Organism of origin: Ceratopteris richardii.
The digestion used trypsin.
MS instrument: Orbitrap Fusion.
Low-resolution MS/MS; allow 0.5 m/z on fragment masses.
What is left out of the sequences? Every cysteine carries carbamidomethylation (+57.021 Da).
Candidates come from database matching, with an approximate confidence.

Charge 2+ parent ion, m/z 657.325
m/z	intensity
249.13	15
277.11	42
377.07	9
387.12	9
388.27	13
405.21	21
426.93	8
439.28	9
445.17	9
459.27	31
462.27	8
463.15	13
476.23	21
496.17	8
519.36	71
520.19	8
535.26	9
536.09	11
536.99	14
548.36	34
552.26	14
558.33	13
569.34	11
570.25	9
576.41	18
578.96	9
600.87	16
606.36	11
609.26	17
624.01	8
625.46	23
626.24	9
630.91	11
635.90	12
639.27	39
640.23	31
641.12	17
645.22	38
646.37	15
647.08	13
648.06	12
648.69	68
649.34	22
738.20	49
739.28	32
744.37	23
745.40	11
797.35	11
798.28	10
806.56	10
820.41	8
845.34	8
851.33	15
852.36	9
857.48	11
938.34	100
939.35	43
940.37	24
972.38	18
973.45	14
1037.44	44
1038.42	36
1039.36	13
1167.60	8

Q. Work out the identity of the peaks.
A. 462.27 = y4, 609.26 = y5 +M(ox), 738.20 = y6 +E, 851.33 = y7 +I, 938.34 = y8 +S, 1037.44 = y9 +V, 519.36 = y9^2+, 600.87 = y10^2+ +Y, 277.11 = b2 +LY, 463.15 = b4 +VS, 576.41 = b5 +I, 558.33 = b5-H2O, 249.13 = a2, 445.17 = b4-H2O or y4-NH3, 648.69 = precursor-H2O^2+, 939.35 = y8 isotope, 1038.42 = y9 isotope

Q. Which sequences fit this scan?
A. LYVSIEM(ox)ESAR (confidence 0.99)